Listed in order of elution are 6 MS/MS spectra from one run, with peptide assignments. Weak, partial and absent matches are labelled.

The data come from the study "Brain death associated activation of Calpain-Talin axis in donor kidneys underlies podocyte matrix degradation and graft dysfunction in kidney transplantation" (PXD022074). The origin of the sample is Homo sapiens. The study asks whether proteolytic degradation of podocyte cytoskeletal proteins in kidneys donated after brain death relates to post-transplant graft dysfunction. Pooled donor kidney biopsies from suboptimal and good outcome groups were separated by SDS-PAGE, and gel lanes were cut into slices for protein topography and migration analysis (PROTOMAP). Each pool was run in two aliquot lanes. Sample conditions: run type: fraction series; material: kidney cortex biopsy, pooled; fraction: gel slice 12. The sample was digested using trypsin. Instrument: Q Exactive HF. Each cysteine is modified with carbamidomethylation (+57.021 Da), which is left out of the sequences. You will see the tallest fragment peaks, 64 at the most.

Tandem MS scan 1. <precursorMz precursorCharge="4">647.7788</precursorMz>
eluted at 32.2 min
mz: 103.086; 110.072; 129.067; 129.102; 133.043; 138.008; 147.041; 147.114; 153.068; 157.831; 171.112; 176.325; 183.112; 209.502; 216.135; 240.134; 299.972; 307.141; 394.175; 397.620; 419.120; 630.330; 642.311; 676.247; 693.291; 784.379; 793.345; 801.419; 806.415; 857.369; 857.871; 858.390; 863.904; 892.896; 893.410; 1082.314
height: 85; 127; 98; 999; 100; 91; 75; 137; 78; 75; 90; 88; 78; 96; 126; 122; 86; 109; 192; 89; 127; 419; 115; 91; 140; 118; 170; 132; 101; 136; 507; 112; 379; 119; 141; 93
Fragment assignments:
  110.07 Imm-H
  129.10 y1-H2O
  133.04 Imm-C(cam)
  147.11 y1
  240.13 b2-H2O
  307.14 y2
  394.18 y3
  793.35 y12 2+
  857.37 y14 2+
  892.90 y15 2+
Best match: KEEECQAGAAEMREQFYHSCK (prob. 0.90)

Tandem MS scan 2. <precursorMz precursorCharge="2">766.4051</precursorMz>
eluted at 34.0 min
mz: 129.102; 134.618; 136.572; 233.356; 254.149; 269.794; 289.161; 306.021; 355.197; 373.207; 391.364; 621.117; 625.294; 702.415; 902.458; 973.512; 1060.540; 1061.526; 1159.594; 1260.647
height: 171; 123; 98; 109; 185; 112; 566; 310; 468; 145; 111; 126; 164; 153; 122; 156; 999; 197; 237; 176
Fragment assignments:
  254.15 b3-H2O
  289.16 y2
  355.20 b4-H2O
  373.21 b4
  902.46 y7
  973.51 y8
  1060.54 y9
  1159.59 y10
  1260.65 y11
Best match: GTITVSAQELKDNR (prob. 0.90)

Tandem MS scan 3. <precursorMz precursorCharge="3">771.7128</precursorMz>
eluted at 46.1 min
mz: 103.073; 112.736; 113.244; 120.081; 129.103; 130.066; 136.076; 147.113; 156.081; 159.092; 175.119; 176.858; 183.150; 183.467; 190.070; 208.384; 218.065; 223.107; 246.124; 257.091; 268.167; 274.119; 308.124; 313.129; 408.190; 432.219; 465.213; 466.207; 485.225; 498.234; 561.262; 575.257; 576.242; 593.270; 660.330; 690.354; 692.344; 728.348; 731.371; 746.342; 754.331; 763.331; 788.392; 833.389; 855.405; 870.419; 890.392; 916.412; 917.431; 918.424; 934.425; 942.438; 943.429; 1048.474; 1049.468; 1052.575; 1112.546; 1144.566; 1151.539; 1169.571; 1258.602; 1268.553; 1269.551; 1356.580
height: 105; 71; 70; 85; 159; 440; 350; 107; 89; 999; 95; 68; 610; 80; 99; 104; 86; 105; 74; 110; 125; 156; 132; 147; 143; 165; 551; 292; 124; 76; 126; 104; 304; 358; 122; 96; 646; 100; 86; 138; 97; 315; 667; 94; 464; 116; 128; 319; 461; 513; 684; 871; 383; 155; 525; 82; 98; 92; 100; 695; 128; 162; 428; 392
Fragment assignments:
  129.10 y1-H2O
  136.08 Imm-Y
  147.11 y1
  268.17 internal-PIG
  408.19 y3
  465.21 y4
  575.26 y5-H2O
  576.24 y5-NH3
  593.27 y5
  690.35 y13 2+
  692.34 y6
  728.35 b6-H2O
  746.34 b6
  833.39 b7
  855.41 y7
  916.41 b8-H2O
  934.43 b8
  942.44 y8
  1112.55 y10
  1144.57 b10
  1151.54 y11-H2O
  1169.57 y11
  1258.60 b12
Best match: EVDRM[Oxidation]VSTPIGGLSYVQGCTK (prob. 0.99)
Likely also present: WSGYMEGAVEAGER, charge 2, m/z 771.34; its peaks: y1 175.12, b2 274.12, y4 432.22, y5 561.26, y6 660.33, y7 731.37, y8 788.39, y9 917.43, y10 1048.47, y12 1268.55

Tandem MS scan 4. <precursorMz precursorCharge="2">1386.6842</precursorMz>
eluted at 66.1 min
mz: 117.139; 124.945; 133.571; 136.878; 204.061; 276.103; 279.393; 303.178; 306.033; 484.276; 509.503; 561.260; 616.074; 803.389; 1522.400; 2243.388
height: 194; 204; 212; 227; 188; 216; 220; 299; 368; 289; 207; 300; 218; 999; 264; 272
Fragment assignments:
  303.18 y2
  484.28 b5
  561.26 y4
  803.39 y6
Best match: ALLDAAAFYCEKENLFILEEEQR (prob. 0.60)

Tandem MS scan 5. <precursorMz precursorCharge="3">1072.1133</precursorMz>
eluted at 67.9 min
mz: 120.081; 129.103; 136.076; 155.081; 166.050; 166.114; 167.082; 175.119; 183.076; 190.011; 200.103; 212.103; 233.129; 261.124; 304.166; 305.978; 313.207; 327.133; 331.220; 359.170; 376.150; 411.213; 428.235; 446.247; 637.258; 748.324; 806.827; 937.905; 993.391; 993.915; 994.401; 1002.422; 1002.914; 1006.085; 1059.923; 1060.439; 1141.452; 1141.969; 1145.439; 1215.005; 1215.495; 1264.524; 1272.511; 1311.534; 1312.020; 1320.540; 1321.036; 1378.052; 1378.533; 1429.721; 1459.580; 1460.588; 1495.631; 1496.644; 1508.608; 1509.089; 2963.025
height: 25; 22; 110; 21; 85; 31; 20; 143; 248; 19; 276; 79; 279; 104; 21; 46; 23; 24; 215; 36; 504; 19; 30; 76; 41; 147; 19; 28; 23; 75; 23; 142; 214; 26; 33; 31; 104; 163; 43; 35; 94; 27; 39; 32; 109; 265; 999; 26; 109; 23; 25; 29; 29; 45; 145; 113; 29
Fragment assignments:
  120.08 Imm-F
  136.08 Imm-Y
  166.11 y2 2+
  175.12 y1
  183.08 b2-NH3
  200.10 b2
  313.21 y2-H2O
  327.13 internal-DPN
  331.22 y2
  359.17 internal-PNF
  376.15 internal-PYD
  428.24 y3-H2O
  446.25 y3
  637.26 internal-PNFYD
  748.32 y12 2+
  937.91 y15 2+
  993.92 y16-NH3 2+
  1002.42 y16 2+
  1059.92 y17 2+
  1141.45 y18 2+
  1215.01 y19 2+
  1311.53 y21-H2O 2+
  1312.02 y21-NH3 2+
  1320.54 y21 2+
  1378.05 y22 2+
  1459.58 y23 2+
  1495.63 y12
  1496.64 y12 13C
Best match: AQPYDPNFYDETYDYGGFTMMFDDRR (prob. 0.99)

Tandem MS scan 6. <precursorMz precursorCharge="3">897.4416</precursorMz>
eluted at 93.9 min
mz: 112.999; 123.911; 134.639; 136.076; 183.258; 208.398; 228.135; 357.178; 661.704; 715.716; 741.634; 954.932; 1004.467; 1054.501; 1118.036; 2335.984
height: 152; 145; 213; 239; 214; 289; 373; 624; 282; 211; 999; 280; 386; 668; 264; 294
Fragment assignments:
  228.14 b2
  357.18 b3
  954.93 y16 2+
  1004.47 y17 2+
  1118.04 y19 2+
Best match: VQEVQVVGVKDDRMGEEICACIR (prob. 0.60)